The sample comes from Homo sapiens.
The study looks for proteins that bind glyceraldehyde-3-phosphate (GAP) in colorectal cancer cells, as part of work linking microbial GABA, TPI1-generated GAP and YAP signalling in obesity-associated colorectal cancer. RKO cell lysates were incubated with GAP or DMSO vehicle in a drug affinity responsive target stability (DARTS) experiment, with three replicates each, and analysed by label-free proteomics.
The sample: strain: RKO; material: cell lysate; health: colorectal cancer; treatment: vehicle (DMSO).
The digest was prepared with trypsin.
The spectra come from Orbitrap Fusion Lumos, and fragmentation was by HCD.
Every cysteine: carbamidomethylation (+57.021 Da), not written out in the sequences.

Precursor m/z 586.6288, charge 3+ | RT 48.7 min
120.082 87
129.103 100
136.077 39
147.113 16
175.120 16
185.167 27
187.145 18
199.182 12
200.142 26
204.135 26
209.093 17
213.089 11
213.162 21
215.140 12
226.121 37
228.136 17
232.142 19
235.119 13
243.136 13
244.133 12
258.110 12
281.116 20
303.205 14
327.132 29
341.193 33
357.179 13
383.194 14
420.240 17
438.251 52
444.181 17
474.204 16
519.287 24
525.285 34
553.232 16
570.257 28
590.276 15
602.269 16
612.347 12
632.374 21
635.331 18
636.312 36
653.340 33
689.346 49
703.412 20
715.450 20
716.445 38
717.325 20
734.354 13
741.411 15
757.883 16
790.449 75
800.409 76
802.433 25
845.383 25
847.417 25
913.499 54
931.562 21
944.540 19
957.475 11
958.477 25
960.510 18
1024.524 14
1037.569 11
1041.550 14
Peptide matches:
- DKPDNFQLFQSPHGK 99%
PTMs: none | Error: +6.4 ppm | Bonds covered: 11 of 14 | From protein: Serotransferrin (TF, Q29443) | Position in protein: 300-314 | Residues whose order the peaks leave open: D1-K2, P3-N5
Explained peaks: 147.113 y_1+ | 204.135 y_2+ | 341.193 y_3+ | 438.251 y_4+ | 525.285 y_5+ | 653.340 y_6+ | 800.409 y_7+ | 913.499 y_8+ | 1041.550 y_9+ | 757.883 y_13++ | 244.133 b_2+ | 570.257 b_5+ | 717.325 b_6+ | 845.383 b_7+ | 958.477 b_8+ | 129.103 y_1-H2O+ | 420.240 y_4-H2O+ | 635.331 y_6-H2O+ | 636.312 y_6-NH3+ | 1024.524 y_9-NH3+ | 226.121 b_2-H2O+ | 553.232 b_5-NH3+ | 213.089 internal-PD | 235.119 internal-PH | 327.132 internal-PDN | 474.204 internal-PDNF | 120.082 Imm-F